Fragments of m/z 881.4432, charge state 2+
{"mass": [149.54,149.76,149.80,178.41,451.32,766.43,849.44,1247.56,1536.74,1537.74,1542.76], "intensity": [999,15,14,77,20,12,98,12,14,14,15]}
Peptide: [TMTpro]-C[Carbamidomethyl]QQQM[Oxidation]AEDK[TMTpro] [0.90]
Mods: a TMTpro tag on the N-terminus, carbamidomethylation on C1, oxidation on M5 and a TMTpro tag on K9; Formula: C59[13C]14H122N16[15N]4O25S2; Theoretical neutral mass: 1760.8683 Da; Bond coverage: 2 of 8; From protein: NF-kappa-B essential modulator (IKBKG, Q9Y6K9); Location: 131-139; Species: Homo sapiens; Precursor neutral mass: 1760.872 Da; Order taken from the database: C1-M5, A6-D8
Interpreted peaks:
| m/z | ion |
|---|---|
| 849.44 | precursor-CH4SO++ |
| 451.32 | y1 |
| 1247.56 | b8-CH4SO |
| 766.43 | y4 |

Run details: In terms of species, the sample is from Homo sapiens. Proteins were digested with trypsin. Fragmentation by HCD; spectra measured on Orbitrap Fusion Lumos.